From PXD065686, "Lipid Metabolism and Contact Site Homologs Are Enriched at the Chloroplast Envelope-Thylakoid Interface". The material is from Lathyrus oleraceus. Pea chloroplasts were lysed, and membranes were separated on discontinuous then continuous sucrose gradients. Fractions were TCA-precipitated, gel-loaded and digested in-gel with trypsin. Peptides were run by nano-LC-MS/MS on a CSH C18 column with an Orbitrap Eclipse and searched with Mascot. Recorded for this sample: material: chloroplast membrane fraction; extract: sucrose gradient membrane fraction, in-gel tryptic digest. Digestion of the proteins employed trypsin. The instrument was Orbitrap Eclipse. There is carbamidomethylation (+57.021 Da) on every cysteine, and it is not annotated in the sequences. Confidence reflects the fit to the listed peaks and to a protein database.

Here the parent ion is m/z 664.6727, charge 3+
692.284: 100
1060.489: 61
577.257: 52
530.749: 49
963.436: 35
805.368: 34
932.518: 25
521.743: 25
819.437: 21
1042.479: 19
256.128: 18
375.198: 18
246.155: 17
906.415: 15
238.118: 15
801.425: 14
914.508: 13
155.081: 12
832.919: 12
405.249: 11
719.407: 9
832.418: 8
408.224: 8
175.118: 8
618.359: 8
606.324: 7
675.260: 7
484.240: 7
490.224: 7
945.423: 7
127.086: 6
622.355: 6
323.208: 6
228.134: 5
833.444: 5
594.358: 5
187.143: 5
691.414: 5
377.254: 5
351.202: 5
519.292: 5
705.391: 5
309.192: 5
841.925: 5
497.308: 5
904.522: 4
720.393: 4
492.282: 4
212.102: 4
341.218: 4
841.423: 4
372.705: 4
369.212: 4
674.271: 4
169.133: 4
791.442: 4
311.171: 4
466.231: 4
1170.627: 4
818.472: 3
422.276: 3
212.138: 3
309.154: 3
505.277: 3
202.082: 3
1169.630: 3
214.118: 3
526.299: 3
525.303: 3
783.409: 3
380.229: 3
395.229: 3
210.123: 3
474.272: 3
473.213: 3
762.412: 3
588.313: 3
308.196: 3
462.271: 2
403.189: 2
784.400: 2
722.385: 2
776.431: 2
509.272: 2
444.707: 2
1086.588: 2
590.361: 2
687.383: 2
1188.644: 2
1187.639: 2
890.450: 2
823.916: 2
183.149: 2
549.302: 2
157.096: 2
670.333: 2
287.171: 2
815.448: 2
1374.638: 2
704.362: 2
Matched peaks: 175.118 = y1 | 246.155 = y2 | 375.198 = y3 | 490.224 = y4 | 577.257 = y5 | 692.284 = y6 | 805.368 = y7 | 403.189 = y7^2 | 906.415 = y8 | 963.436 = y9 | 1060.489 = y10 | 530.749 = y10^2 | 1374.638 = y14 | 841.423 = y17^2 | 157.096 = b2 | 214.118 = b3 | 311.171 = b4 | 408.224 = b5 | 505.277 = b6 | 618.359 = b7 | 705.391 = b8 | 762.412 = b9 | 819.437 = b10 | 932.518 = b11 | 1086.588 = b13 | 1187.639 = b14 | 674.271 = y6-H2O | 675.260 = y6-NH3 | 444.707 = y8-H2O^2 | 945.423 = y9-H2O | 473.213 = y9-H2O^2 | 1042.479 = y10-H2O | 521.743 = y10-H2O^2 | 832.418 = y17-H2O^2 | 687.383 = b8-H2O | 801.425 = b10-H2O | 914.508 = b11-H2O | 1169.630 = b14-H2O | 380.229 = a5 | 590.361 = a7 | 791.442 = a10 | 904.522 = a11 | 127.086 = int(GP-CO) | 155.081 = int(GP) | 202.082 = int(SGG) | 212.102 = int(GGP) | 228.134 = int(GGL) | 238.118 = int(PGT-H2O) | 256.128 = int(PGT) | 308.196 = int(PPL) | 309.154 = int(GGPP) | 369.212 = int(LPGT) | 395.229 = int(PPLS) | 405.249 = int(PPPL) | 484.240 = int(PGTLN[+0.9840]) | 492.282 = int(PPPLS) | 509.272 = int(PPLSGG) | 525.303 = int(PLSGGL) | 549.302 = int(PPPLSG) | 832.919 = y17-H2O^2 M+1 | 841.925 = y17^2 M+1 | 1170.627 = b14-H2O M+1 | 1188.644 = b14 M+1
Potential peptides:
* VGGPPPLSGGLPGTLN[+0.9840]SDEAR	0.99
Mods: deamidation on N16 | Formula: C85H138N24O31 | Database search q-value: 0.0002 | Protein: 16 kDa subunit of oxygen evolving system of photosystem II (psbQ, Q7Y1T5) | Protein positions: 93-113 | Measured neutral mass: 1990.996 Da